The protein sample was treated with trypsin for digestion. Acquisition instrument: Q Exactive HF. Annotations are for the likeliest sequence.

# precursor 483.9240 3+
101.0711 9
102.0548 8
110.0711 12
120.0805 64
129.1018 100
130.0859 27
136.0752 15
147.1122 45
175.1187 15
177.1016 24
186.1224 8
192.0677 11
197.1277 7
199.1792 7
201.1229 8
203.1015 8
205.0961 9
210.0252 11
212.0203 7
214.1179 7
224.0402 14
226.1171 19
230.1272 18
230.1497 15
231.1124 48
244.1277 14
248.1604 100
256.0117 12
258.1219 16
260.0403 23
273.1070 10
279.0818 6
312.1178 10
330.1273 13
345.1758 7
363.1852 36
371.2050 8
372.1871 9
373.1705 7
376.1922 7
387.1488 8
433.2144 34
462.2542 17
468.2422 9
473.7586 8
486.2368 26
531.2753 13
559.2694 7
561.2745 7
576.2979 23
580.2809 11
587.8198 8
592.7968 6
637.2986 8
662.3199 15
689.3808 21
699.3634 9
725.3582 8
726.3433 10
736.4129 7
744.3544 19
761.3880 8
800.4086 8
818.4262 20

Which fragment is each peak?
147.1122 = y1, 248.1604 = y2, 363.1852 = y3, 462.2542 = y4, 576.2979 = y5, 689.3808 = y6, 818.4262 = y7, 473.7586 = y8(2+), 531.2753 = y9(2+), 587.8198 = y10(2+), 761.3880 = b6, 129.1018 = y1-H2O, 130.0859 = y1-NH3, 230.1497 = y2-H2O, 345.1758 = y3-H2O, 559.2694 = y5-NH3, 800.4086 = y7-H2O, 258.1219 = b2-H2O, 371.2050 = b3-H2O, 372.1871 = b3-NH3, 486.2368 = b4-H2O, 744.3544 = b6-NH3, 592.7968 = b10-H2O(2+), 101.0711 = a1, 186.1224 = NV-CO internal, 214.1179 = NV internal, 244.1277 = DK internal, 373.1705 = DKE internal, 102.0548 = Imm-E, 120.0805 = Imm-F

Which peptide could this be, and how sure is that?
QFLDKELNVDTK
How sure: 99%